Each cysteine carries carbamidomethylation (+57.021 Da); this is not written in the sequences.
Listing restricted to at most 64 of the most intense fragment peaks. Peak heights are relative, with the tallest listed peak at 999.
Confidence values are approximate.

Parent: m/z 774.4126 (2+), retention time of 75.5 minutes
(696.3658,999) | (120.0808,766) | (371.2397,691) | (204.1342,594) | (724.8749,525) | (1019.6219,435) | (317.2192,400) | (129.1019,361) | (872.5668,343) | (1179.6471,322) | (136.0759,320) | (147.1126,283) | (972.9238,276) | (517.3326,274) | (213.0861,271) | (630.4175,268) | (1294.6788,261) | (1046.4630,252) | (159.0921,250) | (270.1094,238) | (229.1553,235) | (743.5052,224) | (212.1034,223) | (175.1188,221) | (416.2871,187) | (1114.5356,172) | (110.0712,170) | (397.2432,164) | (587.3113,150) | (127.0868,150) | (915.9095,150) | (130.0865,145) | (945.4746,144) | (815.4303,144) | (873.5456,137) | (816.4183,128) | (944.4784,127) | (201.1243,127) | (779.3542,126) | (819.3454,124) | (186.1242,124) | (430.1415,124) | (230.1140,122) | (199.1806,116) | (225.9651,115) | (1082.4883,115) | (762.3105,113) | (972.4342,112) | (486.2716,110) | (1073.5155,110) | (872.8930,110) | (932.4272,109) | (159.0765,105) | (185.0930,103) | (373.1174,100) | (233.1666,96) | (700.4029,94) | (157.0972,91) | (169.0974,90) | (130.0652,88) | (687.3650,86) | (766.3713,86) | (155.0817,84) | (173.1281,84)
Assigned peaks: y_1 +K = 147.1126, y_2 +G = 204.1342, y_3 +L = 317.2192, y_4 +V = 416.2871, y_5 +T = 517.3326, y_6 +L = 630.4175, y_7 +L = 743.5052, y_9 +FE = 1019.6219, y_10 +C = 1179.6471, y_11 +D = 1294.6788, y_12²⁺ +P = 696.3658, y_13²⁺ +G = 724.8749, b_2 +VG = 157.0972, y_1-NH3 = 130.0865, y_2-H2O = 186.1242, y_12-H2O²⁺ = 687.3650, b_10-H2O = 1114.5356, a_2 = 129.1019, int. GP-CO = 127.0868, int. GP = 155.0817, int. TV-CO = 173.1281, int. PD-CO = 185.0930, int. TV = 201.1243, int. PD = 213.0861, int. GPD = 270.1094, int. PDC = 373.1174, int. GPDC = 430.1415, int. PDCFEL = 762.3105, immonium F = 120.0808
Likeliest peptide: VGPDCFELLTVLGK [99%]
Calculated mass: 1546.8065 Da; Precursor mass error: +2.7 ppm; Matched intensity: 57%; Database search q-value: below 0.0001; Order not shown by the fragments: F6-E7

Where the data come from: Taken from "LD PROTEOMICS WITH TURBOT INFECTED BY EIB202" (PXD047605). Sample source (organism): Scophthalmus maximus. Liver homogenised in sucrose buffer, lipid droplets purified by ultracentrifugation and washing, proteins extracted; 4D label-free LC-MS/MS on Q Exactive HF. Sample conditions: material: liver lipid droplets; time: 48 hours post-injection; treatment: PBS injection (control). Digestion was done with trypsin. Recorded with HCD fragmentation (instrument: Q Exactive HF).